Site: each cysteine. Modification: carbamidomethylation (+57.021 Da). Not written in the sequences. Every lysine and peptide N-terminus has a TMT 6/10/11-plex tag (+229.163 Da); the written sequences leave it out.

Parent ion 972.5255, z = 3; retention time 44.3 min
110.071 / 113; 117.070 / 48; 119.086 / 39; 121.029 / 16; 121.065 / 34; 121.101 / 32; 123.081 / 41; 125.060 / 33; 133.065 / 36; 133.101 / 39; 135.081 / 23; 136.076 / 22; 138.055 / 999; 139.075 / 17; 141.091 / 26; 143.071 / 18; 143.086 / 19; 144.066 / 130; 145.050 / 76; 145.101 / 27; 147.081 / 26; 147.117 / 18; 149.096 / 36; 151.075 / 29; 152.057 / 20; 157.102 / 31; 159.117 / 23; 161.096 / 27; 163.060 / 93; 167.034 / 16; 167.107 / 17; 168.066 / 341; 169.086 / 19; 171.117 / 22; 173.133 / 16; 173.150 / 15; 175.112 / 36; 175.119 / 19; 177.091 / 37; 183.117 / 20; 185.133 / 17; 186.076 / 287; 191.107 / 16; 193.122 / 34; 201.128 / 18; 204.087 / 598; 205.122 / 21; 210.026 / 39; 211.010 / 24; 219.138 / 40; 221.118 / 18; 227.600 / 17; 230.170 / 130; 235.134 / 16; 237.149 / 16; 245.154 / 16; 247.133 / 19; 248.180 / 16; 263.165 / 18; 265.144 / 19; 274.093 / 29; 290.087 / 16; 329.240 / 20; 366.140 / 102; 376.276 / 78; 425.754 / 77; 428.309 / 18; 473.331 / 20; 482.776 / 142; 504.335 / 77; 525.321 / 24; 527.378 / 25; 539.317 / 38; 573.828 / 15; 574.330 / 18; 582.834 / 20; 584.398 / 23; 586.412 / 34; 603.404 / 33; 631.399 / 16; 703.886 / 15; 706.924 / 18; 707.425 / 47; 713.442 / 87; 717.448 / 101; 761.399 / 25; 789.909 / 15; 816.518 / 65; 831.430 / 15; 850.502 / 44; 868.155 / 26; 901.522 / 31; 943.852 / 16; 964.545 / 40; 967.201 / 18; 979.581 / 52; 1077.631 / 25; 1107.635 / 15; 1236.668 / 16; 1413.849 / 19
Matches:
1) VVVGEHNLSQNDGTEQYVNVQK - 99%
Modified residues: only the fixed ones
Elemental formula: C120[13C]8H205N33[15N]2O42
Precursor error: +12.2 ppm
Matched intensity: 24%
Bonds covered: 19 of 21
Organism: Mus musculus
Measured neutral mass: 2914.555 Da
What each peak is: {"immonium H": 110.07, "immonium Y": 136.08, "tag ion": 230.17, "b1": 329.24, "y1": 376.28, "b6^2": 425.75, "b2": 428.31, "b7^2": 482.78, "y2": 504.34, "b3": 527.38, "b8^2": 539.32, "b9-18^2": 573.83, "b9-18^2 isotope": 574.33, "b9^2": 582.83, "b4": 584.40, "y3": 603.40, "b11^2": 703.89, "b5": 713.44, "y4": 717.45, "b12^2": 761.40, "b13^2": 789.91, "y5": 816.52, "b14-18^2": 831.43, "b6": 850.50, "b7": 964.55, "y6": 979.58, "b8": 1077.63, "y7": 1107.64}

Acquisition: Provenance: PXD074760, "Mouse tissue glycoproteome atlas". The biological material was derived from Mus musculus. RIPA lysis, acetone precipitation, reduction/alkylation, trypsin digestion, TMT11plex labelling per tissue (5 male, 5 female, pooled reference), ZIC-HILIC glycopeptide enrichment; nanoLC on Aurora column, Orbitrap Exploris 240, positive DDA, stepped HCD for glycopeptides. Sample conditions: strain: C57BL/6N; material: small intestine; extract: glycopeptide enriched (ZIC-HILIC); sex: 5 male and 5 female mice plus pooled reference in one TMT set. For digestion, trypsin was used. Run on Orbitrap Exploris 240, fragmented with HCD.